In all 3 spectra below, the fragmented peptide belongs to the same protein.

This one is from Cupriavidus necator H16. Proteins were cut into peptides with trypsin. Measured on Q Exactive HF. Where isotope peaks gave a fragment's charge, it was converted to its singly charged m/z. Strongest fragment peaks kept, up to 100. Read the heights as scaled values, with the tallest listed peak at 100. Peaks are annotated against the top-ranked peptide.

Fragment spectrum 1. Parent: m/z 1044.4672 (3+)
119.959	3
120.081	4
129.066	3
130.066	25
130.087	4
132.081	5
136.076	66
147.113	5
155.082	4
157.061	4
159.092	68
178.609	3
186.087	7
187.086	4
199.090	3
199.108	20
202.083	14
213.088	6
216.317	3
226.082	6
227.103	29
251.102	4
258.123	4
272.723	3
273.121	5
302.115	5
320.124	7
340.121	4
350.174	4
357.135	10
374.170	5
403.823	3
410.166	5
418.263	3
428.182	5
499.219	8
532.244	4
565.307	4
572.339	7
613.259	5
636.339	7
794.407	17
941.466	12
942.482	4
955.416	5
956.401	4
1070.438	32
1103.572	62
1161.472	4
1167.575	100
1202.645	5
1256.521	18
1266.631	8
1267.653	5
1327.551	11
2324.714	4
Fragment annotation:
y1	147.11
y4	418.26
y5	565.31
y6	636.34
y8	794.41
y9	941.47
y11	1167.58
y12	1266.63
b2	213.09
b4	357.14
b5	428.18
b6	499.22
b7	613.26
b11	955.42
b12	1070.44
b13	1256.52
b14	1327.55
y1-NH3	130.09
y6-CH4SO	572.34
y11-CH4SO	1103.57
y12-CH4SO	1202.65
b5-H2O	410.17
internal PG	155.08
internal AN	186.09
internal PE-CO	199.11
internal NS	202.08
internal PE	227.10
internal SY	251.10
internal WA	258.12
internal ANS	273.12
internal DW	302.12
internal SYV	350.17
internal PEF	374.17
internal PEFSA	532.24
imm. F	120.08
imm. Y	136.08
imm. W	159.09
Peptide: DPGSAANGGDLDWANSSSYVPEFSAAM(+15.99)TGLK - high

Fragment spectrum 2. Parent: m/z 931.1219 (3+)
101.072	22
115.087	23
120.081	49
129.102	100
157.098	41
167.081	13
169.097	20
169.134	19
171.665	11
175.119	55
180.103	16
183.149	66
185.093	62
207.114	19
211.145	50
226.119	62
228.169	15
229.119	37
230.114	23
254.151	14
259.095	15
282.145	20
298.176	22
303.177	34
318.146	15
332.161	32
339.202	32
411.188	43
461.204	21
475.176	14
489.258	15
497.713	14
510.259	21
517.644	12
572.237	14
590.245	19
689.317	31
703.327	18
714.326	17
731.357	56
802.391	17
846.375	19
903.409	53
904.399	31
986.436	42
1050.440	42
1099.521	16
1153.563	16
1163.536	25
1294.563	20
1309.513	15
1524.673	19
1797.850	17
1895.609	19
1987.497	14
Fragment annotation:
y1	175.12
y2	303.18
y3	489.26
y5	731.36
y6	846.38
y7	903.41
y8	1050.44
y9	1163.54
y10	1294.56
b2	211.15
b3	298.18
b6	703.33
b7	802.39
y5-NH3	714.33
y8-CH4SO	986.44
y9-CH4SO	1099.52
a2	183.15
internal LM(+15.99)G	318.15
internal PSF	332.16
internal PQL	339.20
internal PSFE	461.20
internal PSFEE	590.25
internal PSFEEV	689.32
imm. Q	101.07
imm. F	120.08
Peptide: IPSFEEVKPQLTQMLM(+15.99)GDQNWQR - high

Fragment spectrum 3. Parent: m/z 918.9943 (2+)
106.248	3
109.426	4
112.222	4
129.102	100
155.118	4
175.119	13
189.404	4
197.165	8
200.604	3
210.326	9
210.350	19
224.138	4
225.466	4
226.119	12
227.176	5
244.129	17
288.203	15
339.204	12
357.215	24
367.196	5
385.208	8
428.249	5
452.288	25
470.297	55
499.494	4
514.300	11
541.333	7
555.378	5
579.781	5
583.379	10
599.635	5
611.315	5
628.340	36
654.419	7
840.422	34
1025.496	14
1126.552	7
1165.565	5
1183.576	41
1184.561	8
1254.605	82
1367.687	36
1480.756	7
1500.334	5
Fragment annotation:
y1	175.12
y2	288.20
y4	514.30
y5	628.34
y7	840.42
y9	1025.50
y10	1126.55
y11	1183.58
y12	1254.61
y13	1367.69
y14	1480.76
b3	357.22
b4	470.30
b5	583.38
b6	654.42
y5-NH3	611.32
y11-H2O	1165.57
b3-H2O	339.20
b4-H2O	452.29
internal QP	226.12
internal LI	227.18
internal DK	244.13
Peptide: LDKLIAGTGQPDNPELR - high

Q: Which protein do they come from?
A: peptidylprolyl isomerase (H16_A1514, Q0KBH5).

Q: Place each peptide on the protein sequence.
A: LDKLIAGTGQPDNPELR (39-55), DPGSAANGGDLDWANSSSYVPEFSAAMTGLK (167-197), IPSFEEVKPQLTQMLMGDQNWQR (225-247).

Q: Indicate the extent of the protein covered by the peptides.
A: The sequence coverage is 71 of 264 residues, equal to 27%.